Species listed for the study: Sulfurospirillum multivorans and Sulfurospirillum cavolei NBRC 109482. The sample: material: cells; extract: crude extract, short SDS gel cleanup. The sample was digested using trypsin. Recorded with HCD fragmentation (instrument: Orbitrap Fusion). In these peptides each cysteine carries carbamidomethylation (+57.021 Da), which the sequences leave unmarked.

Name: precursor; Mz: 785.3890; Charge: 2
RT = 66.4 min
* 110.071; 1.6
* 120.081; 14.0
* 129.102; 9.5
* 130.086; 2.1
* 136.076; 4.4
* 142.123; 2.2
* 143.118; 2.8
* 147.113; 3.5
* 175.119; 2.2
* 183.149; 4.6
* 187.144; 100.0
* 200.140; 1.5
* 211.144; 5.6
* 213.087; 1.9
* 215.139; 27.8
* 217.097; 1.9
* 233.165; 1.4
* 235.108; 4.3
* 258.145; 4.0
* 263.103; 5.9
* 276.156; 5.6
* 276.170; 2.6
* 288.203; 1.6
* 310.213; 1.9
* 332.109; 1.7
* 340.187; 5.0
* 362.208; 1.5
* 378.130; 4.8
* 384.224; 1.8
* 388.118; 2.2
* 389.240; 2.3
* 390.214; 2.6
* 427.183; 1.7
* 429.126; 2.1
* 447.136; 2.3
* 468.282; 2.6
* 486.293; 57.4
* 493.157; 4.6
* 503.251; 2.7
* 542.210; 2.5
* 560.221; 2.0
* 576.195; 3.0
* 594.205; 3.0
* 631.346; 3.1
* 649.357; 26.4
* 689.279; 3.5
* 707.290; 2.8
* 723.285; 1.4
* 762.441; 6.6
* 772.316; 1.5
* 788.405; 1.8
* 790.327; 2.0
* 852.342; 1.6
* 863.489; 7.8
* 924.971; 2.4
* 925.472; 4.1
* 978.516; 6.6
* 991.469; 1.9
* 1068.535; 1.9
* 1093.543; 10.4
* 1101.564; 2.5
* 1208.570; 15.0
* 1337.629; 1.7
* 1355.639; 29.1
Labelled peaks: 147.113: y1; 276.156: y2; 389.240: y3; 486.293: y4; 649.357: y5; 762.441: y6; 863.489: y7; 978.516: y8; 1093.543: y9; 1208.570: y10; 1355.639: y11; 215.139: b2; 362.208: b3; 707.290: b6; 129.102: y1-H2O; 130.086: y1-NH3; 258.145: y2-H2O; 468.282: y4-H2O; 631.346: y5-H2O; 1337.629: y11-H2O; 689.279: b6-H2O; 790.327: b7-H2O; 187.144: a2; 183.149: PL-CO internal; 211.144: PL internal; 235.108: FD-CO internal; 263.103: FD internal; 332.109: DDT internal; 340.187: PLE internal; 378.130: FDD internal; 447.136: DDDT internal; 493.157: FDDD internal; 503.251: YPLE internal; 120.081: Imm-F; 136.076: Imm-Y
Best match: TIFDDDTIYPLEK
Match confidence: 99%
Also possible: -
Mods: none | Chemical formula: C72H108N14O25 | Precursor error: +1.6 ppm | Matched intensity: 86% | Bonds covered: 11 of 12 | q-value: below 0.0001 | From protein: Peptidyl-prolyl cis-trans isomerase (SMUL_2042, A0AA86APA5) | Residues: 301-313 | Order not fixed by the main ion series: T1-I2